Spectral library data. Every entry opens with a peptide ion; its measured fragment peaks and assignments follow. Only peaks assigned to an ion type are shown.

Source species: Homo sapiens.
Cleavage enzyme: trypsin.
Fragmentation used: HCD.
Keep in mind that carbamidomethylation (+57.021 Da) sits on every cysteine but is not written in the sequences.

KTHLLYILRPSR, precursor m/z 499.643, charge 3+
[110.07, 220] <immonium H>
[136.08, 71] <immonium Y>
[175.12, 103] <y1>
[199.18, 112] <internal LL-CO>
[211.12, 31] <internal TH-CO>
[212.14, 25] <b2-H2O>
[221.10, 99] <internal TH-H2O>
[223.16, 137] <internal HL-CO>
[227.18, 83] <internal LL>
[230.15, 24] <b2>
[239.11, 484] <internal TH>
[249.16, 113] <internal LY-CO>
[251.15, 208] <internal HL>
[277.16, 79] <internal LY>
[334.19, 49] <internal THL-H2O>
[341.19, 32] <y3-H2O>
[342.18, 31] <y3-NH3>
[352.20, 178] <internal THL>
[359.21, 168] <y3>
[364.24, 20] <internal HLL>
[371.24, 32] <y6^2>
[390.24, 88] <internal LLY>
[423.26, 286] <y10^3>
[444.26, 19] <y7-NH3^2>
[452.77, 155] <y7^2>
[456.94, 43] <y11^3>
[465.28, 20] <internal THLL>
[493.97, 35] <precursor-NH3^3>
[503.32, 24] <internal LLYI>
[509.32, 557] <y8^2>
[527.30, 27] <internal HLLY>
[556.85, 54] <y9-H2O^2>
[565.86, 999] <y9^2>
[611.37, 107] <y5-NH3>
[625.88, 20] <y10-NH3^2>
[626.38, 30] <y10-NH3^2 M+1>
[634.39, 284] <y10^2>
[675.91, 30] <y11-H2O^2>
[684.91, 179] <y11^2>
[724.45, 66] <y6-NH3>
[741.47, 25] <y6>
[887.51, 80] <y7-NH3>
[904.54, 24] <y7>
[1000.60, 42] <y8-NH3>
[1017.62, 22] <y8>
[1113.68, 19] <y9-NH3>
Chance of being right: 0.99

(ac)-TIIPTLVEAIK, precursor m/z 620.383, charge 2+
[129.10, 22] <y1-H2O>
[130.09, 20] <y1-NH3>
[147.11, 35] <y1>
[171.11, 26] <internal PT-CO>
[181.10, 34] <internal PT-H2O>
[199.11, 47] <internal PT>
[211.14, 16] <internal IP>
[213.16, 13] <internal LV>
[229.12, 13] <internal VE>
[239.14, 698] <b2-H2O>
[257.15, 215] <b2>
[260.20, 16] <y2>
[294.18, 49] <internal IPT-H2O>
[300.16, 20] <internal VEA>
[312.19, 68] <internal IPT>
[331.23, 47] <y3>
[342.24, 38] <a3>
[370.23, 55] <b3>
[411.26, 70] <internal PTLV>
[413.24, 34] <internal LVEA>
[435.77, 192] <y8^2>
[442.27, 12] <y4-H2O>
[460.28, 79] <y4>
[492.31, 11] <y9^2>
[540.30, 77] <internal PTLVE>
[559.35, 78] <y5>
[611.34, 231] <internal PTLVEA>
[672.43, 79] <y6>
[773.48, 94] <y7>
[852.51, 41] <y8-H2O>
[870.53, 999] <y8>
[983.62, 52] <y9>
Chance of being right: 0.99